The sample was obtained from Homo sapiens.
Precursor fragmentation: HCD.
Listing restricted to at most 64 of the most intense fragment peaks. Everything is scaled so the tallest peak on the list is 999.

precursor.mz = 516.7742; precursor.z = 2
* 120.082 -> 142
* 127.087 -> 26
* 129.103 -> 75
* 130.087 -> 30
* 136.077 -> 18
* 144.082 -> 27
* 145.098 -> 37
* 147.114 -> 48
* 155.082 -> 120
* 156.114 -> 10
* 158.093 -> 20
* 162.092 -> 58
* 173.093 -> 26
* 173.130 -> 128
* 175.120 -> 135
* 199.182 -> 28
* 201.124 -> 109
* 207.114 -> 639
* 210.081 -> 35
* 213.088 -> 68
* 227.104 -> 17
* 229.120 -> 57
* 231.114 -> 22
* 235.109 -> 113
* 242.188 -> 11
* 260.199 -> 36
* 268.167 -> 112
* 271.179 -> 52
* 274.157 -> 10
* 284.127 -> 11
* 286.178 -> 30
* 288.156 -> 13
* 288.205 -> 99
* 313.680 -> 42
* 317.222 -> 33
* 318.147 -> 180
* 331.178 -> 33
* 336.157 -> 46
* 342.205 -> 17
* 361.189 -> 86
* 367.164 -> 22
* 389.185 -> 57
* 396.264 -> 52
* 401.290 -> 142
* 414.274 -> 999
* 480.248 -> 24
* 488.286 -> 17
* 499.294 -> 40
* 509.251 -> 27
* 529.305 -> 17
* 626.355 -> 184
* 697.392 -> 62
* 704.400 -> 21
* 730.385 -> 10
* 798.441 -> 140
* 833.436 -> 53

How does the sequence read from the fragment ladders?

The 2+ precursor ion, m/z 516.7742, has neutral mass 1031.534 Da.

From a start of water plus a proton (19.018), the y ions read from the C-terminal end:
y1 147.114: +128.096 = K
y2 260.199: +113.085 = L/I
y3 317.222: +57.023 = G
y4 414.274: +97.052 = P
y5 529.305: +115.031 = D
y6 626.355: +97.050 = P
y7 697.392: +71.037 = A
y8 798.441: +101.049 = T
From the final y ion to the full peptide (MH+): 234.10 = a gap that may be A + Y, or F + S, or H + P (this step gives no order)

From a start of one proton (1.007), the b ions read from the N-terminal end:
b2 235.109: +234.102 = a gap that may be A + Y, or F + S, or H + P (this step gives no order)
b3 336.157: +101.048 = T

These steps get as far as (234.102 Da)TAPDPGLK, leaving the gaps open. Read L as L or I.

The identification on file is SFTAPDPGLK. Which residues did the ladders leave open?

SF weighs 234.100, for the gap of 234.102.
Whole peptide: calculated 1031.529 Da, measured 1031.534.

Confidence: 99%
Peaks accounted for: 147.114 (y1); 260.199 (y2); 317.222 (y3); 414.274 (y4); 529.305 (y5); 626.355 (y6); 313.680 (y6(2+)); 697.392 (y7); 798.441 (y8); 235.109 (b2); 336.157 (b3); 129.103 (y1-18); 130.087 (y1-17); 242.188 (y2-18); 396.264 (y4-18); 318.147 (b3-18); 389.185 (b4-18); 207.114 (a2); 127.087 (int. PG-28); 145.098 (int. TA-28); 155.082 (int. PG); 173.093 (int. TA); 213.088 (int. PD); 268.167 (int. PGL); 284.127 (int. APD); 367.164 (int. PDPG); 480.248 (int. PDPGL); 120.082 (immonium F)